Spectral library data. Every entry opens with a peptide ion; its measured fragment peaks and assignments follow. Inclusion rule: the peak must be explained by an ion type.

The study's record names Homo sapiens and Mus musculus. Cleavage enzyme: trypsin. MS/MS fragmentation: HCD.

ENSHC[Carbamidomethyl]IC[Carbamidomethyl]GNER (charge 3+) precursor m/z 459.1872
102.055 16 a1
110.072 15 H immonium
112.087 3 R-NH3 immonium
133.043 61 C(cam) immonium
158.092 5 y1-NH3
172.071 4 internal GN
175.119 28 y1
197.104 4 internal SH-CO
225.099 17 internal SH
226.082 13 b2-H2O
287.134 5 y2-NH3
298.096 4 internal HC[Carbamidomethyl]
304.162 9 y2
339.144 7 internal NSH
385.126 5 internal SHC[Carbamidomethyl]
401.177 3 y3-NH3
418.204 15 y3
450.173 19 b4-H2O
468.187 4 b4
475.226 100 y4
523.217 5 y8++
566.740 5 y9++
610.203 39 b5-H2O
618.231 15 y5-NH3
628.218 4 b5
635.257 69 y5
723.292 14 b6-H2O
748.338 7 y6
908.375 17 y7
Posterior probability: 0.99